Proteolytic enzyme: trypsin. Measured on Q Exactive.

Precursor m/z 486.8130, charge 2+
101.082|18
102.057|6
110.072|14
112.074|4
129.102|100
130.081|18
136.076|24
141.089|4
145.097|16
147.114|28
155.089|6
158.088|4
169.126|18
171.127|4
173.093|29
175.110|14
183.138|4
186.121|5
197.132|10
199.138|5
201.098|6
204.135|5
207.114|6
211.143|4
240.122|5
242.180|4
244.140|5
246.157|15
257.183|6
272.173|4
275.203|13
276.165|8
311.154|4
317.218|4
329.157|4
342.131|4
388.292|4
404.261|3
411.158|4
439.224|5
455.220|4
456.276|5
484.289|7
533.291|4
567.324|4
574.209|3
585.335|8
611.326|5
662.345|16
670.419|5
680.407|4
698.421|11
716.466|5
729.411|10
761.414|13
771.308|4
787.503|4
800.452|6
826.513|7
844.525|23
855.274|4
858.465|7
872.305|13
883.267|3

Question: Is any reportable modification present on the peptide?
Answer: No, nothing to report.

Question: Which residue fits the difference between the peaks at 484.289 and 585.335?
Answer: Gap: 101.046 | Match: threonine (T) | Residue mass: 101.048

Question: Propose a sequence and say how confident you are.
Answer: KGAGGITIKK, 0.99

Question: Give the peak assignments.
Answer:
* 129.102 = y1-H2O
* 147.114 = y1
* 186.121 = b2
* 275.203 = y2
* 388.292 = y3
* 484.289 = b6
* 567.324 = b7-H2O
* 585.335 = b7
* 670.419 = a8
* 680.407 = b8-H2O
* 698.421 = b8
* 716.466 = y7
* 787.503 = y8
* 826.513 = b9
* 844.525 = y9

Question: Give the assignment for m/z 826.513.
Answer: mz=826.513; ion=b9; description=the first 9 residues (KGAGGITIK), charge 1+